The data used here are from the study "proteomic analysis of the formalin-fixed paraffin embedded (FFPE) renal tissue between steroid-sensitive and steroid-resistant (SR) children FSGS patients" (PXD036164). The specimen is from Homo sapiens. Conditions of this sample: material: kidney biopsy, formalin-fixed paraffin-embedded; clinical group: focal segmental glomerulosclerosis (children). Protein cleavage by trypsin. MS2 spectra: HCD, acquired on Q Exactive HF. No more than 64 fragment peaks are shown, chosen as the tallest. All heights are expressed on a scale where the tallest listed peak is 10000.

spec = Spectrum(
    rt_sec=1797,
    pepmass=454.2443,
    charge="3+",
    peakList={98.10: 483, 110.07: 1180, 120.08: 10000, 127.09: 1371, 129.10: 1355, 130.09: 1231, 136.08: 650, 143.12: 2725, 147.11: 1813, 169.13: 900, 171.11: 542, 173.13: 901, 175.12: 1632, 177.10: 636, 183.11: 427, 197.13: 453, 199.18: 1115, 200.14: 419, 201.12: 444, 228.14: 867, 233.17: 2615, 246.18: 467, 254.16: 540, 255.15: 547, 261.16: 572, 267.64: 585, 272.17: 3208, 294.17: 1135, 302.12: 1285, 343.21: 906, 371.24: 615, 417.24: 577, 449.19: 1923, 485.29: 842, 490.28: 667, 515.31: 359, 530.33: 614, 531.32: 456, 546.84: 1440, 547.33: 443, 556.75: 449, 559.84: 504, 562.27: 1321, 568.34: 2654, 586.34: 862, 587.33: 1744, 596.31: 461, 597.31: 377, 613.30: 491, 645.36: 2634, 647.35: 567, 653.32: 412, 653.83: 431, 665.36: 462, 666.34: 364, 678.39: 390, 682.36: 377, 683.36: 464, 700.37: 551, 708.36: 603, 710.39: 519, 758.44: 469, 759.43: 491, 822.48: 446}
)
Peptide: (+57.02)-PM(+15.99)FIVNTNVPR
Confidence: 65%
Runners-up: (+57.02)-P(+15.99)MFIVNTNVPR - 25%
From protein: Macrophage migration inhibitory factor (MIF, P14174)
Residues: 2-12
Species: Homo sapiens
What each peak is, assuming the first: [(175.12, "y1"), (272.17, "y2"), (371.24, "y3"), (485.29, "y4"), (586.34, "y5"), (700.37, "y6"), (302.12, "b2"), (449.19, "b3"), (562.27, "b4"), (254.16, "y2-H2O"), (255.15, "y2-NH3"), (682.36, "y6-H2O"), (683.36, "y6-NH3"), (127.09, "a1"), (120.08, "imm. F")]